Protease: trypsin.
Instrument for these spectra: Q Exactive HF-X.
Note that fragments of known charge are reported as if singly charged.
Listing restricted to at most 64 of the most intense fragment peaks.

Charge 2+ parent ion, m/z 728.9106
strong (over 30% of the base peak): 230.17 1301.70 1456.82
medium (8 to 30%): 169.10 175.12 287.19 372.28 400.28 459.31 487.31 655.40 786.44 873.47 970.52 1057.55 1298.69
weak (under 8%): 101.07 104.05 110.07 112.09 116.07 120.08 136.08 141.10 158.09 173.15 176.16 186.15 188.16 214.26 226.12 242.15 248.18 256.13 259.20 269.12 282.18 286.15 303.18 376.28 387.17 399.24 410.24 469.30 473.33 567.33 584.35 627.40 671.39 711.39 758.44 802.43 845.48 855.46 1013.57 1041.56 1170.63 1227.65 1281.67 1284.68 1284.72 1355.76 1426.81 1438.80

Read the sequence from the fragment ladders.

In neutral form, the 2+ precursor at m/z 728.9106 has a mass of 1455.807 Da.

Stepping through the y ions from the C-terminus, beginning from water plus a proton (19.018):
y1 175.12: +156.10 = R
y2 303.18: +128.06 = Q
y(n) 671.39: +368.21 = an unresolved gap
y(n) 802.43: +131.04 = M
y(n) 1057.55: +255.12 = an unresolved gap
y(n) 1170.63: +113.08 = L/I
Whole peptide (MH+) minus the last y ion: 286.18 = G with the terminal +229.16

b-ion ladder, read starting at the N-terminus, from a single proton (1.007):
b1 287.19: +286.18 = G with the terminal +229.16
b2 400.28: +113.09 = L/I
b3 487.31: +87.03 = S
b5 655.40: +168.09 = a gap, perhaps A + P
b6 786.44: +131.04 = M
b7 873.47: +87.03 = S
b8 970.52: +97.05 = P
b9 1041.56: +71.04 = A
Step from the last b ion to MH+ less water: 397.24 = an unresolved gap

Joining the ladders at b 1041.56 and y 303.18: 113.08 = L/I

Putting the steps together: [TMT6plex]-GLS<gap 168.09>MSPALQR. This is not a full sequence. Mass does not tell L from I, so L stands for either.

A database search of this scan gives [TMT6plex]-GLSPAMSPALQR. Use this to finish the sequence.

The gap of 168.09 is PA, calculated 168.090.
Its calculated mass is 1455.807 Da, and the precursor gives 1455.807.

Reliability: 99%
Peak assignments:
y(1) +R 175.12
y(2) +Q 303.18
y(6) 671.39
y(7) +M 802.43
y(10) +SPA 1057.55
y(11) +L 1170.63
b(1) +[TMT6plex]-G 287.19
b(2) +L 400.28
b(3) +S 487.31
b(5) +PA 655.40
b(6) +M 786.44
b(7) +S 873.47
b(8) +P 970.52
b(9) +A 1041.56
y(1)-NH3 158.09
y(2)-NH3 286.15
y(3)-NH3 399.24
y(5)-NH3 567.33
b(3)-H2O 469.30
b(7)-H2O 855.46
a(1) 259.20
a(2) 372.28
a(3) 459.31
a(5) 627.40
a(6) 758.44
a(7) 845.48
a(9) 1013.57
precursor 1456.82
internal-PA-CO 141.10
internal-PA 169.10
internal-LQ 242.15
internal-SPA 256.13
internal-PAL 282.18
internal-SPAM 387.17
internal-PALQ 410.24
Q immonium 101.07
M immonium 104.05
R-NH3 immonium 112.09
cleaved tag 230.17